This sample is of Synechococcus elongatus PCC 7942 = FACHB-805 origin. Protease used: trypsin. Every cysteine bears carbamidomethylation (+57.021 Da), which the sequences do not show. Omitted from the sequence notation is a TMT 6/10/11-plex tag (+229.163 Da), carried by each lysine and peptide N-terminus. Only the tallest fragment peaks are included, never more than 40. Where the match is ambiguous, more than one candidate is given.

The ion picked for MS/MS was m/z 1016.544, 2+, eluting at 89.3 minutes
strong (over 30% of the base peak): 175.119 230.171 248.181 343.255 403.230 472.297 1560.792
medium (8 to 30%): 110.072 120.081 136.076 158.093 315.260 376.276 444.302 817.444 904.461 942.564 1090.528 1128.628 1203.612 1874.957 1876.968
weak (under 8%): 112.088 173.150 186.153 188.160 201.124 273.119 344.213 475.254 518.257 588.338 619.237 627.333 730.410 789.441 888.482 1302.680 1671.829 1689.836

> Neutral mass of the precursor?
Multiplying (m/z − 1.00728) by 2 gives a neutral mass of 2031.073 Da.

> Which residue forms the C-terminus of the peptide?
Arginine (R)

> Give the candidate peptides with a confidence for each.
IEPGYDADLVLVDLDR
Certainty: high, 99%
Not ruled out: none close

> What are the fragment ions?
175.12 [y1] | 403.23 [y3] | 518.26 [y4] | 730.41 [y6] | 942.56 [y8] | 1128.63 [y10] | 1560.79 [y14] | 1689.84 [y15] | 343.26 [b1] | 472.30 [b2] | 789.44 [b5] | 904.46 [b6] | 1090.53 [b8] | 1203.61 [b9] | 1302.68 [b10] | 158.09 [y1-NH3] | 273.12 [y2-NH3] | 1671.83 [y15-H2O] | 315.26 [a1] | 444.30 [a2] | 619.24 [PGYDAD internal] | 112.09 [immonium R-NH3] | 136.08 [immonium Y] | 230.17 [whole tag]

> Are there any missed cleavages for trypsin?
No missed sites.

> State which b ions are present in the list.
b1, b2, b5, b6, b8, b9 and b10.

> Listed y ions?
y1, y3, y4, y6, y8, y10, y14 and y15.

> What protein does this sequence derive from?
Dihydroorotase, multifunctional complex type (Synpcc7942_0488, Q31QZ9), residues 368 to 383.